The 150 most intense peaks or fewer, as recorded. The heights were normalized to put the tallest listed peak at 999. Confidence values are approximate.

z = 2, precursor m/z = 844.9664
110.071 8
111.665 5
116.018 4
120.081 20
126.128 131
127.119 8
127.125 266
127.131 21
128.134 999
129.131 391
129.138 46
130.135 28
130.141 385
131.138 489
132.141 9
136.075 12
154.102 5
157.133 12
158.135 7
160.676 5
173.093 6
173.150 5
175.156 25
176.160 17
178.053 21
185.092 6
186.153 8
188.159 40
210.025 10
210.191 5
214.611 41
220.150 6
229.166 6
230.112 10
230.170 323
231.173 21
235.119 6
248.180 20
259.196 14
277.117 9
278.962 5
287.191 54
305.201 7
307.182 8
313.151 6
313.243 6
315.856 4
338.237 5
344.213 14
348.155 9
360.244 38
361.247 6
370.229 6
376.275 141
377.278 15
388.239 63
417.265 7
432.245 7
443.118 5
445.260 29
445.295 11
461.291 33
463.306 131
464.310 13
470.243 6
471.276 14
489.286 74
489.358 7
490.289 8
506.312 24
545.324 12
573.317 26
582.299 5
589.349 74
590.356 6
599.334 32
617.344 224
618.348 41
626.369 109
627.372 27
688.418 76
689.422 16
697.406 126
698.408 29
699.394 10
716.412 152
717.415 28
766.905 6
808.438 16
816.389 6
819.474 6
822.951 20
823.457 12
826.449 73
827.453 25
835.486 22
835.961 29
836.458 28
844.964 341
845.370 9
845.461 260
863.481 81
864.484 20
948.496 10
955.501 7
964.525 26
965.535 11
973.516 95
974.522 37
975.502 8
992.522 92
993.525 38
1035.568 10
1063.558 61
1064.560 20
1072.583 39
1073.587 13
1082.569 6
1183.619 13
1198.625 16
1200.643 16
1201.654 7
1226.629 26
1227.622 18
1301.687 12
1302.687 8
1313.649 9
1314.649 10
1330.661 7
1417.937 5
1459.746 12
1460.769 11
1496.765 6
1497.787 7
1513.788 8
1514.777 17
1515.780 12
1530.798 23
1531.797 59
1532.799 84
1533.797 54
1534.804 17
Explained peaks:
376.28 y1 +K[+229.1629]
463.31 y2 +S
626.37 y3 +Y
697.41 y4 +A
826.45 y5 +E
973.52 y6 +F
1072.58 y7 +V
1200.64 y8 +Q
1301.69 y9 +T
287.19 b1 +[+229.1629]-G
388.24 b2 +T
489.29 b3 +T
617.34 b4 +Q
716.41 b5 +V
863.48 b6 +F
992.52 b7 +E
1063.56 b8 +A
1226.63 b9 +Y
1313.65 b10 +S
445.30 y2-H2O
808.44 y5-H2O
955.50 y6-H2O
1183.62 y8-NH3
370.23 b2-H2O
471.28 b3-H2O
599.33 b4-H2O
975.50 b7-NH3
259.20 a1
360.24 a2
461.29 a3
589.35 a4
688.42 a5
835.49 a6
964.53 a7
1035.57 a8
1198.63 a9
835.96 precursor-H2O++
844.96 precursor++
230.11 int. TQ
277.12 int. FE
348.16 int. FEA
120.08 imm. F
136.08 imm. Y
230.17 tag ion
126.13 tag reporter
127.12 tag reporter
127.13 tag reporter
127.13 tag reporter
128.13 tag reporter
129.13 tag reporter
129.14 tag reporter
130.14 tag reporter
130.14 tag reporter
131.14 tag reporter
132.14 tag reporter iso1
231.17 tag ion iso1
361.25 a2 iso1
377.28 y1 iso1
464.31 y2 iso1
490.29 b3 iso1
590.36 a4 iso1
618.35 b4 iso1
627.37 y3 iso1
689.42 a5 iso1
698.41 y4 iso1
717.42 b5 iso1
827.45 y5 iso1
836.46 precursor-H2O++ iso1
845.46 precursor++ iso1
864.48 b6 iso1
965.54 a7 iso1
974.52 y6 iso1
993.53 b7 iso1
1064.56 b8 iso1
1073.59 y7 iso1
1201.65 y8 iso1
1227.62 b9 iso1
1302.69 y9 iso1
1314.65 b10 iso1
First choice: [+229.1629]-GTTQVFEAYSK[+229.1629]
Match probability: 0.99
Calculated mass: 1687.9187 Da; Mass error: -0.3 ppm; Backbone bonds with an ion: 10 of 10; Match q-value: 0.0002; Residues the ladder does not order: none

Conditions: Cleavage enzyme: trypsin.